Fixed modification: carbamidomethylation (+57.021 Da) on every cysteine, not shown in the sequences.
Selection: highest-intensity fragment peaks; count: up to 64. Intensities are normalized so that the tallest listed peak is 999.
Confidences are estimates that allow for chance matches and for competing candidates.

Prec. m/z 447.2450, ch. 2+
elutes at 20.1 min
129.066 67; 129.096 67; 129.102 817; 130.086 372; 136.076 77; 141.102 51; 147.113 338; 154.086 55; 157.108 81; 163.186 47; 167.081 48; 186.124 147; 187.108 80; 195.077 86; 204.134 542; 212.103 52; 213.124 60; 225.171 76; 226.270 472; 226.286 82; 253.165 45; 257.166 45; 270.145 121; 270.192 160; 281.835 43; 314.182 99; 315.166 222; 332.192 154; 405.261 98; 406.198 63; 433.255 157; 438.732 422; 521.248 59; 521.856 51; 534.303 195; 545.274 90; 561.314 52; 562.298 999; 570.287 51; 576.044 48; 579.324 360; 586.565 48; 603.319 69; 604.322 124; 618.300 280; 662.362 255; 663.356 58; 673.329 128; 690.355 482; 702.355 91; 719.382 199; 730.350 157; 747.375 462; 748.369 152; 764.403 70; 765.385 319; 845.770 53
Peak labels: {"129.10": "y1-H2O", "130.09": "y1-NH3", "136.08": "immonium Y", "147.11": "y1", "186.12": "y2-H2O", "187.11": "y2-NH3", "204.13": "y2", "253.17": "b2-NH3", "270.19": "b2", "314.18": "y3-H2O", "315.17": "y3-NH3", "332.19": "y3", "405.26": "a3", "406.20": "internal-LYE", "433.26": "b3", "438.73": "precursor-NH3^2", "534.30": "a4", "545.27": "b4-NH3", "562.30": "b4", "662.36": "a5", "673.33": "b5-NH3", "690.36": "b5", "719.38": "a6", "730.35": "b6-NH3", "747.38": "b6"}
Candidates:
* RLYEQGK [99%]
Molecular formula: C39H64N12O12; Calculated mass: 892.4767 Da; Explained intensity: 67%; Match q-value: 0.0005; Observed mass: 892.475 Da; Residues whose order the peaks leave open: R1-L2

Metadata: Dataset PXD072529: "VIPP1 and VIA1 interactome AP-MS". The study covers Synechocystis sp. PCC 6803 and Chlamydomonas reinhardtii. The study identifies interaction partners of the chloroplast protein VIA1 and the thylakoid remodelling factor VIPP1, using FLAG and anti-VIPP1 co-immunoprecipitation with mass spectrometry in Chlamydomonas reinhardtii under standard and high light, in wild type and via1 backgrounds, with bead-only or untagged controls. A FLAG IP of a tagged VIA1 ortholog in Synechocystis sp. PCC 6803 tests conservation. Conditions of this sample: extract: co-immunoprecipitation eluate, in-gel trypsin digest. Protein cleavage by trypsin. The data were collected using HCD fragmentation.